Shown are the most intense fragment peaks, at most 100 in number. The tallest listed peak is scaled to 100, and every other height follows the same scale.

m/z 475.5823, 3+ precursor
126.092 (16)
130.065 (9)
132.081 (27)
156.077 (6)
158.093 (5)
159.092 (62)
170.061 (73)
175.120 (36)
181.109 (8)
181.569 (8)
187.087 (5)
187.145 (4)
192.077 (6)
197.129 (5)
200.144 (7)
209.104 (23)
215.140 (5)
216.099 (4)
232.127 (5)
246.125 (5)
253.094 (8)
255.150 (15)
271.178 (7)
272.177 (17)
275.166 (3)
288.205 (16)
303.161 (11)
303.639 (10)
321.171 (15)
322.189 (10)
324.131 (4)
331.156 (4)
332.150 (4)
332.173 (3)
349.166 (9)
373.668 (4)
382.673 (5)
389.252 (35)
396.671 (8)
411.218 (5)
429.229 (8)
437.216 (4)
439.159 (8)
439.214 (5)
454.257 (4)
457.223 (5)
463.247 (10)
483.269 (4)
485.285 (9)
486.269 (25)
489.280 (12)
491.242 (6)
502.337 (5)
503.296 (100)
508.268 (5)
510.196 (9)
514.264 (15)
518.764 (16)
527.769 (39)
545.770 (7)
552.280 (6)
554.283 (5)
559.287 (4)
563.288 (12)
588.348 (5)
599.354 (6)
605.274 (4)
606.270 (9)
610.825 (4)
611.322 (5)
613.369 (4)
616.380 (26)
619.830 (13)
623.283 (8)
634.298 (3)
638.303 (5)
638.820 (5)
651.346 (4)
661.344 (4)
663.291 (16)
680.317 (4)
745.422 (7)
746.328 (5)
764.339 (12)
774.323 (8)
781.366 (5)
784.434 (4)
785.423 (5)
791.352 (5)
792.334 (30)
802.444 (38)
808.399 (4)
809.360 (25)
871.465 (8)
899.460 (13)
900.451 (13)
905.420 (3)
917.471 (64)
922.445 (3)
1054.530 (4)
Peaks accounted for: y1 +R = 175.120, y2 +L = 288.205, y3 +T = 389.252, y4 +N = 503.296, y5 +I = 616.380, y6 +E = 745.422, y7 +G = 802.444, y8 +N(+0.98) = 917.471, y9 +H = 1054.530, y9^2+ = 527.769, y10^2+ +A = 563.288, y11^2+ +L = 619.830, b4 = 508.268, b6 +N(+0.98)G = 680.317, b7 +E = 809.360, b8 +I = 922.445, y1-NH3 = 158.093, y2-NH3 = 271.178, y4-H2O = 485.285, y4-NH3 = 486.269, y5-NH3 = 599.354, y7-H2O = 784.434, y7-NH3 = 785.423, y8-H2O = 899.460, y8-NH3 = 900.451, y9-H2O^2+ = 518.764, y10-H2O^2+ = 554.283, y11-H2O^2+ = 610.825, y11-NH3^2+ = 611.322, b5-NH3 = 606.270, b5-NH3^2+ = 303.639, b6-NH3 = 663.291, b6-NH3^2+ = 332.150, b7-H2O = 791.352, b7-NH3 = 792.334, b7-NH3^2+ = 396.671, b8-NH3 = 905.420, a2 = 272.177, a7 = 781.366, int(AH-CO) = 181.109, int(TL-CO) = 187.145, int(TL-H2O) = 197.129, int(AH) = 209.104, int(TL) = 215.140, int(NT) = 216.099, int(HN(+0.98)) = 253.094, int(LAH) = 322.189, int(AHN(+0.98)) = 324.131, int(LAHN(+0.98)) = 437.216, int(HN(+0.98)GE) = 439.159, imm(W) = 159.092
Top hit: WLAHN(+0.98)GEINTLR
Assignment confidence: very strong
Modifications: deamidation on N5; Molecular formula: C63H97N19O19; Theoretical neutral mass: 1423.7208 Da; Precursor error: +3.0 ppm; From protein: Glutamate synthase [NADH] (GLT1, Q12680); Position in protein: 287-298; Organism: Saccharomyces cerevisiae; Order not fixed by the main ion series: none

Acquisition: Sample from Saccharomyces cerevisiae. Digestion: trypsin. Mass spectrometer Orbitrap Eclipse, fragmentation HCD.